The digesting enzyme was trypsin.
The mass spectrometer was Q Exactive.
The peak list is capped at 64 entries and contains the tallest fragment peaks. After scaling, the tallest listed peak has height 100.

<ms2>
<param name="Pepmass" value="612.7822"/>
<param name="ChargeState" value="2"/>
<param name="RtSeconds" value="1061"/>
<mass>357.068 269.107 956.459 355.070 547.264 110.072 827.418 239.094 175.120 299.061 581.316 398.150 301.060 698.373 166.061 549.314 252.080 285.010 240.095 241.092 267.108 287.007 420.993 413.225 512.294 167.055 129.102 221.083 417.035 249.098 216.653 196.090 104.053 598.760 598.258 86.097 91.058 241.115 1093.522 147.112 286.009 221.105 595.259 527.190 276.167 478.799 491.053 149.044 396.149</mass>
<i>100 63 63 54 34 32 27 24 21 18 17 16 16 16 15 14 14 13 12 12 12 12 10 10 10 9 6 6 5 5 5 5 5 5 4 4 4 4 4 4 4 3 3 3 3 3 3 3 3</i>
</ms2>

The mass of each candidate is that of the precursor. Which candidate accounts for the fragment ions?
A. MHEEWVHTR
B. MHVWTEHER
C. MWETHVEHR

Result: A, MHEEWVHTR. Looking at matched b and y ions, we get 12 for A, 5 for B and 3 for C.

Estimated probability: 99%
What each peak is: immonium M 104.05; immonium H 110.07; y1 175.12; a2 241.12; internal HE-H2O 249.10; internal HE 267.11; b2 269.11; y2 276.17; internal HEE 396.15; b3 398.15; y3 413.23; y4 512.29; b4 527.19; y8^2+ 547.26; y5 698.37; y6 827.42; y7 956.46; y8 1093.52